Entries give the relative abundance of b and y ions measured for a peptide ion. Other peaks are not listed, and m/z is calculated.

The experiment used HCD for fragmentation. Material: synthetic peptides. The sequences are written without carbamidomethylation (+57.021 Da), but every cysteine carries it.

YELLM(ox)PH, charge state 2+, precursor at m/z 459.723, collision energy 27
156.077 = 15 y1 | 253.130 = 100 y2 | 293.113 = 71 b2 | 313.670 = 5 y5^2 | 400.165 = 16 y3 | 406.197 = 9 b3 | 513.249 = 28 y4 | 626.333 = 79 y5 |
755.376 = 24 y6

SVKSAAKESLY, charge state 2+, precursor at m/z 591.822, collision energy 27
182.081 = 17 y1 | 187.108 = 16 b2 | 295.165 = 8 y2 | 315.203 = 7 b3 | 382.197 = 2 y3 | 401.227 = 3 b8^2 | 402.235 = 11 b4 | 444.743 = 7 b9^2 |
473.272 = 7 b5 | 498.772 = 100 y9^2 | 501.285 = 31 b10^2 | 511.240 = 1 y4 | 544.309 = 10 b6 | 548.306 = 6 y10^2 | 639.335 = 9 y5 | 672.404 = 6 b7 |
710.372 = 16 y6 | 781.409 = 19 y7 | 801.446 = 7 b8 | 868.441 = 68 y8 | 888.479 = 9 b9 | 996.536 = 31 y9 | 1001.563 = 12 b10

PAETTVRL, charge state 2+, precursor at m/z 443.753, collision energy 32
169.097 = 37 b2 | 288.203 = 3 y2 | 298.140 = 9 b3 | 378.206 = 3 b7^2 | 387.271 = 4 y3 | 399.187 = 2 b4 | 488.319 = 12 y4 | 589.367 = 38 y5 |
718.409 = 72 y6 | 789.446 = 100 y7

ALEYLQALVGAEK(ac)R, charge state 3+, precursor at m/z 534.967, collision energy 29
175.119 = 2 y1 | 185.128 = 12 b2 | 273.156 = 3 y4^2 | 301.666 = 2 y5^2 | 314.171 = 5 b3 | 345.224 = 9 y2 | 351.201 = 6 y6^2 | 474.267 = 11 y3 |
477.234 = 3 b4 | 545.304 = 13 y4 | 590.318 = 5 b5 | 602.326 = 100 y5 | 701.394 = 52 y6 | 718.377 = 10 b6 | 789.414 = 22 b7 | 814.478 = 8 y7 |
885.515 = 8 y8 | 902.498 = 5 b8 | 1013.574 = 2 y9

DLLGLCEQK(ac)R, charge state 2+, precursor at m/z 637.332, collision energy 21
175.119 = 8 y1 | 229.118 = 48 b2 | 342.202 = 25 b3 | 345.224 = 6 y2 | 381.682 = 3 y5^2 | 399.224 = 25 b4 | 438.224 = 4 y6^2 | 466.735 = 15 y7^2 |
473.283 = 10 y3 | 512.308 = 24 b5 | 523.277 = 100 y8^2 | 579.819 = 4 y9^2 | 602.326 = 16 y4 | 672.339 = 6 b6 | 762.356 = 71 y5 | 801.381 = 3 b7 |
875.440 = 17 y6 | 929.440 = 3 b8 | 932.462 = 95 y7 | 1045.546 = 14 y8 | 1099.545 = 6 b9

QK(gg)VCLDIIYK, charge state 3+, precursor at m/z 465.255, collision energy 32
147.113 = 64 y1 | 310.176 = 100 y2 | 423.260 = 46 y3 | 470.272 = 20 b3 | 536.344 = 34 y4 | 630.303 = 7 b4 | 633.350 = 5 y9^2 | 651.371 = 63 y5 |
764.455 = 23 y6 | 858.414 = 6 b6 | 924.486 = 9 y7 | 1023.554 = 5 y8

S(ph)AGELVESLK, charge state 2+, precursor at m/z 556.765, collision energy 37
147.113 = 100 y1 | 239.043 = 11 b2 | 260.197 = 35 y2 | 347.229 = 65 y3 | 476.271 = 65 y4 | 575.340 = 67 y5 | 688.424 = 73 y6 | 817.467 = 78 y7 |
874.488 = 55 y8 | 945.525 = 13 y9

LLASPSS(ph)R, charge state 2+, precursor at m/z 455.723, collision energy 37
175.119 = 70 y1 | 227.175 = 100 b2 | 263.605 = 13 y4^2 | 298.213 = 10 b3 | 526.202 = 10 y4 | 613.234 = 10 y5 | 684.271 = 17 y6

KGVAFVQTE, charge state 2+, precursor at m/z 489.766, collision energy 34
148.060 = 82 y1 | 186.124 = 3 b2 | 249.108 = 100 y2 | 285.192 = 14 b3 | 301.687 = 4 b6^2 | 356.229 = 21 b4 | 365.716 = 1 b7^2 | 377.167 = 4 y3 |
416.240 = 2 b8^2 | 503.298 = 72 b5 | 602.366 = 56 b6 | 730.425 = 24 b7 | 831.472 = 4 b8

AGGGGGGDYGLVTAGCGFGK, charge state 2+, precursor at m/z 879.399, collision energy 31
129.066 = 3 b2 | 147.113 = 5 y1 | 186.087 = 3 b3 | 204.134 = 22 y2 | 243.109 = 5 b4 | 300.130 = 7 b5 | 351.203 = 12 y3 | 357.152 = 5 b6 |
408.224 = 32 y4 | 414.173 = 4 b7 | 529.200 = 19 b8 | 568.255 = 19 y5 | 625.276 = 64 y6 | 692.263 = 6 b9 | 696.313 = 46 y7 | 749.285 = 6 b10 |
758.348 = 1 y16^2 | 797.361 = 100 y8 | 815.370 = 2 y18^2 | 862.369 = 8 b11 | 896.429 = 56 y9 | 961.437 = 4 b12 | 1009.514 = 16 y10 | 1062.485 = 1 b13 |
1066.535 = 51 y11 | 1229.598 = 21 y12 | 1344.625 = 6 y13 | 1401.647 = 7 y14 | 1458.668 = 5 y15 | 1515.690 = 3 y16

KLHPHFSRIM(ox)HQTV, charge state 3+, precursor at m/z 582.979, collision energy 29
110.071 = 20 imm(H) | 118.086 = 20 y1 | 219.134 = 50 y2 | 242.186 = 10 b2 | 379.245 = 50 b3 | 684.846 = 100 y11^2 | 700.872 = 60 b11^2 | 744.371 = 20 y6 |
753.375 = 30 y12^2 | 764.901 = 40 b12^2 | 809.917 = 20 y13^2

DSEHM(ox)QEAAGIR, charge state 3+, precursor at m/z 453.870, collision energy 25
175.119 = 7 y1 | 203.066 = 12 b2 | 208.634 = 5 y4^2 | 244.153 = 3 y5^2 | 288.203 = 4 y2 | 308.605 = 2 b5^2 | 332.109 = 1 b3 | 345.224 = 49 y3 |
372.634 = 10 b6^2 | 416.262 = 100 y4 | 437.156 = 34 b7^2 | 446.221 = 1 y8^2 | 469.168 = 4 b4 | 472.674 = 12 b8^2 | 487.299 = 86 y5 | 514.751 = 8 y9^2 |
579.272 = 11 y10^2 | 616.203 = 5 b5 | 616.341 = 14 y6 | 622.788 = 6 y11^2 | 744.262 = 14 b6 | 744.400 = 2 y7 | 873.304 = 10 b7 | 891.435 = 2 y8 |
944.341 = 4 b8

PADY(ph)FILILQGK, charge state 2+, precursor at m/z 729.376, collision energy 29
147.113 = 15 y1 | 169.097 = 28 b2 | 204.134 = 56 y2 | 284.124 = 25 b3 | 332.193 = 38 y3 | 445.277 = 100 y4 | 527.154 = 32 b4 | 558.361 = 39 y5 |
671.445 = 56 y6 | 674.222 = 45 b5 | 680.849 = 5 y11^2 | 784.529 = 22 y7 | 787.306 = 63 b6 | 900.390 = 84 b7 | 931.598 = 24 y8 | 1013.474 = 58 b8 |
1126.558 = 7 b9 | 1174.627 = 13 y9 | 1289.654 = 45 y10 | 1360.691 = 20 y11